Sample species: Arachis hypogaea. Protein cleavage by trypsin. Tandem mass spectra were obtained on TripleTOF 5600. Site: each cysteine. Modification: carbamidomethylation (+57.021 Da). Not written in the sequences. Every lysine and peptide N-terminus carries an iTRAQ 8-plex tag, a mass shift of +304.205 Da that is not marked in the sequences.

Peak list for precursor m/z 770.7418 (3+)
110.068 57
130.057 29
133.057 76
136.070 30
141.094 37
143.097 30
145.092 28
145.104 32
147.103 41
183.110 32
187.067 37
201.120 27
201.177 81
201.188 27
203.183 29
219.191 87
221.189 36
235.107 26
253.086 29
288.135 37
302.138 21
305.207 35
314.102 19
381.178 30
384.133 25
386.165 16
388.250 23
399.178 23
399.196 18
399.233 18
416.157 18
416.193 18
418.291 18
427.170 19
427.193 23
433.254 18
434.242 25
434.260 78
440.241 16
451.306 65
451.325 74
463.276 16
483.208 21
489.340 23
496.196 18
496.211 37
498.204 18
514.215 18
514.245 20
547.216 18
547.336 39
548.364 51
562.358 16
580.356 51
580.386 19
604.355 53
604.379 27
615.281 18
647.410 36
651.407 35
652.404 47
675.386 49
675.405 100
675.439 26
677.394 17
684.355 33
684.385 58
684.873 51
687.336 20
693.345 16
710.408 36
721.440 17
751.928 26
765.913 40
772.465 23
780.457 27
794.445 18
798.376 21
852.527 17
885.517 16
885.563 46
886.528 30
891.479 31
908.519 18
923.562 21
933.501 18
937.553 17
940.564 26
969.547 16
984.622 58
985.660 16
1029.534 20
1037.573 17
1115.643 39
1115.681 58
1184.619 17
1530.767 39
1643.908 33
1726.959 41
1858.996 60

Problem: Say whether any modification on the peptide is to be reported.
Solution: No modification to report.

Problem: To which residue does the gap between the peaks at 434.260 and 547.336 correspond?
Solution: Gap 113.076: leucine or isoleucine (L/I), residue mass 113.084.

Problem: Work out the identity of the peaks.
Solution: {"434.26": "b1", "547.34": "b2", "604.36": "b3", "647.41": "a4", "675.41": "b4", "684.39": "b10 2+", "765.91": "b11 2+", "772.47": "b5", "885.52": "b6", "984.62": "b7", "1115.64": "b8", "1530.77": "b11", "1643.91": "b12", "1726.96": "b13-H2O", "1859.00": "b15"}

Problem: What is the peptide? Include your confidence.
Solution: ELGAPIVMHDYLTGGFTAN
P(correct): 99%

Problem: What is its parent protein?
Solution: Ribulose bisphosphate carboxylase large chain (Ahy_A09g044407, A0A445BK17), residues 223 to 241; number of other genes with the same peptide: 4.

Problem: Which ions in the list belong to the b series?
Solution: b1, b2, b3, b4, b5, b6, b7, b8, b10, b11, b12 and b15.

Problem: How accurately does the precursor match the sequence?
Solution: Calculation gives m/z 770.7296, hence an error of +15.9 ppm.